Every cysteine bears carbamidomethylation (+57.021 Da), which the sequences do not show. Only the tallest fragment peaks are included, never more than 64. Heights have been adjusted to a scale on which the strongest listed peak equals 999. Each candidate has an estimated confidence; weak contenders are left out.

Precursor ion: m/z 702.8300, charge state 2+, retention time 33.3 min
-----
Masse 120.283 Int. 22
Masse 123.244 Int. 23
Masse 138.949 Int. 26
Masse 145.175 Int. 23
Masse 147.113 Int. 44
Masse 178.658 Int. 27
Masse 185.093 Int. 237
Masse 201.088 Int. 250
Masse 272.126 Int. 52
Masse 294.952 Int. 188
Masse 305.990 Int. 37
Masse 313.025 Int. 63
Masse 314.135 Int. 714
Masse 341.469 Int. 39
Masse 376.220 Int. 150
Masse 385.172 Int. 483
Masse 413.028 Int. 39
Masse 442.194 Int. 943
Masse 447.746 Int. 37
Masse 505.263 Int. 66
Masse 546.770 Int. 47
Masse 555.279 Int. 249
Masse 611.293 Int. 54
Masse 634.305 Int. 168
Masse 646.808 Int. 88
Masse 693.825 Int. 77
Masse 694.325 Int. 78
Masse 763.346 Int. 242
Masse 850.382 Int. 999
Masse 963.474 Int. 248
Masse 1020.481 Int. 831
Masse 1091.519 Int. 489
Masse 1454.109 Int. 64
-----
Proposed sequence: (+42.01)-AAEAGLSEEETQK, 99%
Elemental formula: C57H93N15O26
Mass error: +2.7 ppm
Explained intensity: 89%
Bonds covered: 10 of 12
Protein: Homeodomain-only protein (HOPX, Q9BPY8)
Measured neutral mass: 1403.645 Da
Ions assigned:
| m/z | ion |
|---|---|
| 147.113 | y1 |
| 376.220 | y3 |
| 505.263 | y4 |
| 634.305 | y5 |
| 763.346 | y6 |
| 850.382 | y7 |
| 963.474 | y8 |
| 1020.481 | y9 |
| 1091.519 | y10 |
| 185.093 | b2 |
| 314.135 | b3 |
| 385.172 | b4 |
| 442.194 | b5 |
| 555.279 | b6 |
| 693.825 | precursor-H2O++ |
| 201.088 | AE internal |
| 272.126 | AEA internal |
| 694.325 | precursor-H2O++ M+1 |

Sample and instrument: This one is from Homo sapiens. Frag. method: HCD.